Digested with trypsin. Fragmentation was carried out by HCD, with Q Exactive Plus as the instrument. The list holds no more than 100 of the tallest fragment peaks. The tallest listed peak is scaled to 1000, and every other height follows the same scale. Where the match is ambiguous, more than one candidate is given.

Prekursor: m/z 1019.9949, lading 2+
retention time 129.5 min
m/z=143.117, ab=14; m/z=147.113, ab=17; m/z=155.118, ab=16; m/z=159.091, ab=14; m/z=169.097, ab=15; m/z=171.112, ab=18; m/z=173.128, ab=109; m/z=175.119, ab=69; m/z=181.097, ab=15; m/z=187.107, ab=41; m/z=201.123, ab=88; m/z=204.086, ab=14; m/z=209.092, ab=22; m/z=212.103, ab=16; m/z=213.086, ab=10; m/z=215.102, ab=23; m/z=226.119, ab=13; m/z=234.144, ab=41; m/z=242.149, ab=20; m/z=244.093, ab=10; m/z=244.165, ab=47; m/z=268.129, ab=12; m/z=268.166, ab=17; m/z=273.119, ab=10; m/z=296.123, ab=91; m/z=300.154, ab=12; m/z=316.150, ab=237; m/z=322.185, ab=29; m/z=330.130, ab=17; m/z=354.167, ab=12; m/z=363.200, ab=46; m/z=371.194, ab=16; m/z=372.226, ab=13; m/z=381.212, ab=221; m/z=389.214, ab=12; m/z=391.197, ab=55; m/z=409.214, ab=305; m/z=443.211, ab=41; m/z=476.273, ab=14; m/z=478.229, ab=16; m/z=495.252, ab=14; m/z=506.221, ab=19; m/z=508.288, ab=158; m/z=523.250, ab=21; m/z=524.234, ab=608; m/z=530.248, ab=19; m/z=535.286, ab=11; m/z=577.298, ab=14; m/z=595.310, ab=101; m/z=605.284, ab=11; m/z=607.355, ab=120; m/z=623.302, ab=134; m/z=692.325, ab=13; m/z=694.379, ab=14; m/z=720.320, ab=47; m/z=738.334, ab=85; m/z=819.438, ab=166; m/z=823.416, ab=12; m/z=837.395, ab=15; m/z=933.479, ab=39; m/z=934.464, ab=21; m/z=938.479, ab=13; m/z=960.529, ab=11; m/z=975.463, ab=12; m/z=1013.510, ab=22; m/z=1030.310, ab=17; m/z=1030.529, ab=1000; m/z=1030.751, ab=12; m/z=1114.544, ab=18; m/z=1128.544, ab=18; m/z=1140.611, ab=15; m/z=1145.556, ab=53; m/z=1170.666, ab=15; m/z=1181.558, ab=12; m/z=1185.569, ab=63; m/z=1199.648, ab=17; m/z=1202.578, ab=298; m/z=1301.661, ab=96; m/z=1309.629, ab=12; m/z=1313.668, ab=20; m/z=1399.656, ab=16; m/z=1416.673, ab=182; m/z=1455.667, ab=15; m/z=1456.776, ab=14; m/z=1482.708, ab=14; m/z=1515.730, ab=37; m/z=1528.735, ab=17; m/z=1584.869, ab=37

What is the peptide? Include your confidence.
[-17.0265]-QPSLDVDVGDPNPDVVSFR (good)

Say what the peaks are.
internal-VS-H2O (169.097), internal-SL-CO (173.128), y1 (175.119), a2 (181.097), internal-VS (187.107), internal-SL (201.123), b2 (209.092), internal-PN (212.103), internal-DP (213.086), internal-DV (215.102), a3 (268.129), b3 (296.123), internal-SLD (316.150), y2 (322.185), internal-DVD (330.130), internal-VDVG (371.194), b4-H2O (391.197), internal-LDVD (443.211), b5-H2O (506.221), y4 (508.288), internal-PNPDV (523.250), b5 (524.234), a6 (595.310), y5 (607.355), b6 (623.302), b7-H2O (720.320), b7 (738.334), y7 (819.438), b8 (837.395), y8 (933.479), y9-NH3 (1013.510), y9 (1030.529), y10 (1145.556), y11 (1202.578), y13-NH3 (1399.656), y13 (1416.673), y14 (1515.730)

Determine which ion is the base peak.
m/z 1030.529 is due to y9, that is, the last 9 residues (PNPDVVSFR), charge 1+.

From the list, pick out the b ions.
b2, b3, b5, b6, b7 and b8.

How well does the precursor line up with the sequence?
With a calculated m/z of 1019.9895, the error comes to +5.3 ppm.